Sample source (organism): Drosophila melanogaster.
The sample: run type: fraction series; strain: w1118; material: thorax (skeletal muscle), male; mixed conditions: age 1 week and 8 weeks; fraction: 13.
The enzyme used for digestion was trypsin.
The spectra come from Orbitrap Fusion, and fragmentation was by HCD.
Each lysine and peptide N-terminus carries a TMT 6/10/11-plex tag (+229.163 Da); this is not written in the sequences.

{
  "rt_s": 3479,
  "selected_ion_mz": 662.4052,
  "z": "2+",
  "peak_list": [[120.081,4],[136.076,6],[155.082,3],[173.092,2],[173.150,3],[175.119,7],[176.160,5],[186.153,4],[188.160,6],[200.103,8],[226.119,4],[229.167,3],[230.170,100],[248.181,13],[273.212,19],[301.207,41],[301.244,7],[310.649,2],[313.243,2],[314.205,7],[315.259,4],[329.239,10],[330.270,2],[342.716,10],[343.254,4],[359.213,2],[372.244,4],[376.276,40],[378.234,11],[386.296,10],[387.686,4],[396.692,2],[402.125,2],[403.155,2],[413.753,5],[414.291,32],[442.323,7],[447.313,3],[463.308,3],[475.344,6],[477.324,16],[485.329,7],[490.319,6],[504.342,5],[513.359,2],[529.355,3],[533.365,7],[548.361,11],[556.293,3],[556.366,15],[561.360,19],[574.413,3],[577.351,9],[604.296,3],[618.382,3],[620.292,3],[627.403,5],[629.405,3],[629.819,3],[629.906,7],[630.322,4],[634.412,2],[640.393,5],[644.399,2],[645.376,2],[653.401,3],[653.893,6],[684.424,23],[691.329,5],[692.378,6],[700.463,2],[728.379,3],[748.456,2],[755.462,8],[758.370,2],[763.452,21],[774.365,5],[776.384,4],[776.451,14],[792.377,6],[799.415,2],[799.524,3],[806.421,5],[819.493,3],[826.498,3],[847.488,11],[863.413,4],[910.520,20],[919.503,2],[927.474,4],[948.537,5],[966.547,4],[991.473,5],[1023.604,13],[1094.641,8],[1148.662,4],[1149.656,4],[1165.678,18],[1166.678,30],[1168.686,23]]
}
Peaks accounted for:
y1: 376.276
y2: 477.324
y3: 548.361
y5: 763.452
y6: 910.520
y7: 1023.604
b1: 301.207
b2: 414.291
b3: 561.360
b5: 776.451
b6: 847.488
b7: 948.537
y4-NH3: 645.376
b4-H2O: 644.399
a1: 273.212
a2: 386.296
a3: 533.365
a5: 748.456
a6: 819.493
p-H2O++: 653.401
p-NH3++: 653.893
immonium F: 120.081
tag ion: 230.170
Peptide call: ALFTNATK
How sure: 98%
Mass error: -0.4 ppm
Backbone bonds with an ion: 6 of 7
Observed mass: 1322.796 Da